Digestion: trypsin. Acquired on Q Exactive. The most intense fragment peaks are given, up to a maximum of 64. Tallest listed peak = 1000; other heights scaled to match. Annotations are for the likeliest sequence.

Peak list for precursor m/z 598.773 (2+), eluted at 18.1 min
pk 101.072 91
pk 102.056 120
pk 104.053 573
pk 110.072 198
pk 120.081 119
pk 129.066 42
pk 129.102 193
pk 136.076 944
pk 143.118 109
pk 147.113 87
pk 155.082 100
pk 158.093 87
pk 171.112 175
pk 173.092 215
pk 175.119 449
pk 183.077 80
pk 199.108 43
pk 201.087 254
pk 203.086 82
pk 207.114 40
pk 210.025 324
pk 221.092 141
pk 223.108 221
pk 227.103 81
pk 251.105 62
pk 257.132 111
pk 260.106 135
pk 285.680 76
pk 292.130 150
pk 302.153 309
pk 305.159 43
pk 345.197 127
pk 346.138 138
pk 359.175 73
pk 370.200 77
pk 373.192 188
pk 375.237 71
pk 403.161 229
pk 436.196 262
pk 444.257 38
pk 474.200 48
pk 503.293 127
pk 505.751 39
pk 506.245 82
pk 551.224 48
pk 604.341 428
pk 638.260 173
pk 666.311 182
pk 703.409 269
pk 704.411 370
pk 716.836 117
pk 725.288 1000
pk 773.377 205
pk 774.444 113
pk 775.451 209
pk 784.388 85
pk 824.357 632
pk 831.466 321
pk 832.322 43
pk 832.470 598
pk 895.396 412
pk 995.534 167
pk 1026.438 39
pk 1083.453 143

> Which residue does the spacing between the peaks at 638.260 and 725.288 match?
That is a gap of 87.028, so it matches serine (S) (residue mass 87.032).

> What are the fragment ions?
104.053: imm. M
143.118: a2
158.093: y1-NH3
171.112: b2
175.119: y1
260.106: internal-GMA
302.153: b3
345.197: a4
359.175: internal-GMAV
373.192: b4
436.196: y3
551.224: y4
638.260: y5
725.288: y6
824.357: y7
895.396: y8
1026.438: y9
1083.453: y10

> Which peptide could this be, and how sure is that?
LGMAVSSDTC(cam)R
Estimated probability: 0.99

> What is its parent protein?
COMM domain-containing protein 6 (COMMD6, Q7Z4G1), residues 26 to 36.

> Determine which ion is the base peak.
Peak m/z 725.288 -> y6: the last 6 residues (SSDTCR), charge 1+.

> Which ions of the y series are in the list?
y1, y3, y4, y5, y6, y7, y8, y9 and y10.